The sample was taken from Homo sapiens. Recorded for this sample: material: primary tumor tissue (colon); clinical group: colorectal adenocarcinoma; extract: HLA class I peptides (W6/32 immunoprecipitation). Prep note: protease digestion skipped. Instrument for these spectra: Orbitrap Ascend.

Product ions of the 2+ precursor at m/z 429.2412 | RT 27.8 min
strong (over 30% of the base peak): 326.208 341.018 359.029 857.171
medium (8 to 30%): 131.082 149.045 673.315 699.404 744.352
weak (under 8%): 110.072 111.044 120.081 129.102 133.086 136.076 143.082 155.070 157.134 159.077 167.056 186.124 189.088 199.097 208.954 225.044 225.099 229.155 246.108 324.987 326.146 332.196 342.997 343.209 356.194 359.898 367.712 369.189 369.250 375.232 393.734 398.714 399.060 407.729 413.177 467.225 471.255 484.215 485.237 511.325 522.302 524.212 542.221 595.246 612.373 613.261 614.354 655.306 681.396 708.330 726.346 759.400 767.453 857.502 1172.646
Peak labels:
y2 +PL 229.155
y3 +P 326.208
y5 +GK 511.325
y6 +T 612.373
y7 +S 699.404
b2 +SA 159.077
b3 +S 246.108
y7-18 681.396
a2 131.082
Plausible peptides:
* SASTGKPPL (confidence 0.99)
Mods: none
Chemical formula: C37H64N10O13
Backbone bonds with an ion: 5 of 8
Probably mixed in: IASTHSEL, charge 2, m/z 429.22; its peaks: y4 485.237, y6 673.315, b7 726.346, y7 744.352